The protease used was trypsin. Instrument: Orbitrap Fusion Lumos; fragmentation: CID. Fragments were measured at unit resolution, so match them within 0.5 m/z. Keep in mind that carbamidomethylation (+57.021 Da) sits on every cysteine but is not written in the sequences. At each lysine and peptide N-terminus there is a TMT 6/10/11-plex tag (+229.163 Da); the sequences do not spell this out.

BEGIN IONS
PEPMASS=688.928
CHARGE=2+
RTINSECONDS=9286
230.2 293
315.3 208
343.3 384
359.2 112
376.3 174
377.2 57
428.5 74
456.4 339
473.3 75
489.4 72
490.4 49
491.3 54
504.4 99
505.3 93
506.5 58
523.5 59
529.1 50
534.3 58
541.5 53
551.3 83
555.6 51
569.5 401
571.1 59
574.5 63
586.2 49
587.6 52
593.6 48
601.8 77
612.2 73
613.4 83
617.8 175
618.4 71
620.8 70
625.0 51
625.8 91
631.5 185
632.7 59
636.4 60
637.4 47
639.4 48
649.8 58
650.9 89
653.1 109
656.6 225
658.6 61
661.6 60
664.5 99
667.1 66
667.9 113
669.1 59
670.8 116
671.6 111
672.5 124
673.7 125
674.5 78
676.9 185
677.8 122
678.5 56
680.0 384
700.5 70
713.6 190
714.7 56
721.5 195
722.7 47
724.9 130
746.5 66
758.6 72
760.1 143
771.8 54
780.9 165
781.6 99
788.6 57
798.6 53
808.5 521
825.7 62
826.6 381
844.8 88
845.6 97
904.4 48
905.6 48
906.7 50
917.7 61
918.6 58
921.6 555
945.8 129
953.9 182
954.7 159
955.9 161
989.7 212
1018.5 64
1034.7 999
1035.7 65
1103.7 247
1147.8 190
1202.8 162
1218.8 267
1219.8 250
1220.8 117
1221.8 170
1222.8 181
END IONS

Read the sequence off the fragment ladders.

The precursor sits at m/z 688.928 with charge 2+, so the neutral mass is 1375.841 Da.

y fragments, read from the C-terminus, starting with one water and one proton (19.018):
y ion 551.3: +532.3 = a stretch of undetermined residues
y ion 664.5: +113.2 = L/I
y ion 721.5: +57.0 = G
y ion 808.5: +87.0 = S
y ion 921.6: +113.1 = L/I
y ion 1034.7: +113.1 = L/I
Subtract the last y ion from the whole peptide (MH+): 342.1 = L/I with the terminal +229.16

b series | from N-terminus | start H+ (1.007):
b1 343.3: +342.3 = L/I with the terminal +229.16
b2 456.4: +113.1 = L/I
b3 569.5: +113.1 = L/I
b4 656.6: +87.1 = S
b5 713.6: +57.0 = G
b6 826.6: +113.0 = L/I
b7 989.7: +163.1 = Y
b8 1103.7: +114.0 = N
b9 1202.8: +99.1 = V
Step from the last b ion to MH+ less water: 156.0 = R

So the match is ILLSGIYNVR, and its mass works out to 1375.839 Da. The ladders do not distinguish L from I.

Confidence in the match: 0.99
Assigned peaks: y4 = 551.3, y5 = 664.5, y6 = 721.5, y7 = 808.5, y8 = 921.6, y9 = 1034.7, b1 = 343.3, b2 = 456.4, b3 = 569.5, b4 = 656.6, b5 = 713.6, b6 = 826.6, b7 = 989.7, b8 = 1103.7, b9 = 1202.8, y4-NH3 = 534.3, a1 = 315.3, a2 = 428.5, a3 = 541.5, a6 = 798.6, precursor-H2O^2 = 680.0, b5 isotope = 714.7, y9 isotope = 1035.7